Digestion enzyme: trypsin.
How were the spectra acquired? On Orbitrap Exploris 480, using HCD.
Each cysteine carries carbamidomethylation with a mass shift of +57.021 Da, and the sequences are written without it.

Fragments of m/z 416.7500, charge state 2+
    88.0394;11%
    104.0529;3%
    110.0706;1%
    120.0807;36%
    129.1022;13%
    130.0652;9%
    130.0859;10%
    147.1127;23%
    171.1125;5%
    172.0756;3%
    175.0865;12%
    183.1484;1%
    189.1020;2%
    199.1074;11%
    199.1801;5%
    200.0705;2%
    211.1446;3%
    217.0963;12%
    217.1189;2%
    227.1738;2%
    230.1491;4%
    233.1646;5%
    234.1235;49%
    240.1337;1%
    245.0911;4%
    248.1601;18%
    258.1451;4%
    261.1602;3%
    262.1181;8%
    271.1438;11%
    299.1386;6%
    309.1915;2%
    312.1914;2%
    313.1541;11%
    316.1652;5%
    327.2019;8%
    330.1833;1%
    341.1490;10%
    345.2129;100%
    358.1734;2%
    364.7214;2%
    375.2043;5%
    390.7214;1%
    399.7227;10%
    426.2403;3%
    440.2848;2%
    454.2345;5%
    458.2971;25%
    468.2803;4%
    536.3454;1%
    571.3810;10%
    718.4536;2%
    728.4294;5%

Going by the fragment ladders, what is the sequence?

Charge 2+ and m/z 416.7500 put the neutral mass of the precursor at 831.485 Da.

Reading from the C-terminal end, the y series starts at water plus a proton (19.018):
y1 147.1127: +128.0949 = K
y2 248.1601: +101.0474 = T
y3 345.2129: +97.0528 = P
y4 458.2971: +113.0842 = L/I
y5 571.3810: +113.0839 = L/I
y6 718.4536: +147.0726 = F
MH+ exceeds the last y ion by 114.04, corresponding to N

The b-ion series, read from the N-terminus, with a start of 1.007 (one proton):
b2 262.1181: +261.1108 = possibly F + N
b3 375.2043: +113.0862 = L/I

The peptide in the match is NFLIPTK, at 831.485 Da by calculation. The masses do not tell L from I, so that choice is not read from the ladders.

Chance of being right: 99%
Marked peaks: 345.2129 y3, 234.1235 a2, 120.0807 imm F, 458.2971 y4, 147.1127 y1, 248.1601 y2, 129.1022 y1-H2O, 199.1074 int. PT, 571.3810 y5, 130.0859 y1-NH3, 262.1181 b2, 327.2019 y3-H2O, 171.1125 int. PT-CO, 375.2043 b3, 199.1801 int. LI-CO, 233.1646 int. FL-CO, 245.0911 b2-NH3, 230.1491 y2-H2O, 211.1446 int. IP, 261.1602 int. FL, 440.2848 y4-H2O, 312.1914 int. IPT, 227.1738 int. LI, 718.4536 y6, 358.1734 b3-NH3, 183.1484 int. IP-CO